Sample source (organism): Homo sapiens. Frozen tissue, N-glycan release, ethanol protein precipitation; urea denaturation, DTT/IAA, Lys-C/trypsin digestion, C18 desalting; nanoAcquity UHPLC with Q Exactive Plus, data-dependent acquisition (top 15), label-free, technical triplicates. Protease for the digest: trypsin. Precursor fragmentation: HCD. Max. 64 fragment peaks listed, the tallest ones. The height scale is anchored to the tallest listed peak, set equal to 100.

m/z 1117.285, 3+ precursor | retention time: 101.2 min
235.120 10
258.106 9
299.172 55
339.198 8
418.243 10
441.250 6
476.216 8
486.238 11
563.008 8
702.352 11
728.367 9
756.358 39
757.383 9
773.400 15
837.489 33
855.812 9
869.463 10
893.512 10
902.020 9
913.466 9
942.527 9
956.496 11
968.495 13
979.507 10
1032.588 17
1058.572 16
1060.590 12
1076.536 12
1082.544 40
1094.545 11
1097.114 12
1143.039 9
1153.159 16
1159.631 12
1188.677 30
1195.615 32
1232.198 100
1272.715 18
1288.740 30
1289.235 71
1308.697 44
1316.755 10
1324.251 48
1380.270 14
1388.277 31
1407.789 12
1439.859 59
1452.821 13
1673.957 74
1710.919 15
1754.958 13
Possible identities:
1. ALNFQQAISALQYVQPHPLTSQGLLVSAVVR isolated at M+1 (highly likely, 90%)
Mods: none; Theoretical neutral mass: 3347.8354 Da; Source protein: Protein DOP1B (DOP1B, Q9Y3R5); Neutral mass: 3348.833 Da (M+1 peak); Residues whose order the peaks leave open: A1-N3, F4-Q5, L11-Q12, Y13-Q15, P16-H17, P18-R31
What each peak is: int PH at 235.120 | b3 at 299.172 | int QQAI at 441.250 | b6 at 702.352 | b7 at 773.400 | y16^2 at 837.489 | b8-NH3 at 869.463 | y18-NH3^2 at 942.527 | b9-NH3 at 956.496 | y19^2 at 1032.588 | y21^2 at 1153.159 | y22^2 at 1188.677 | y23^2 at 1232.198 | y24^2 at 1288.740 | y24^2 isotope at 1289.235 | y25^2 at 1324.251 | y26^2 at 1388.277 | y14 at 1439.859 | y16 at 1673.957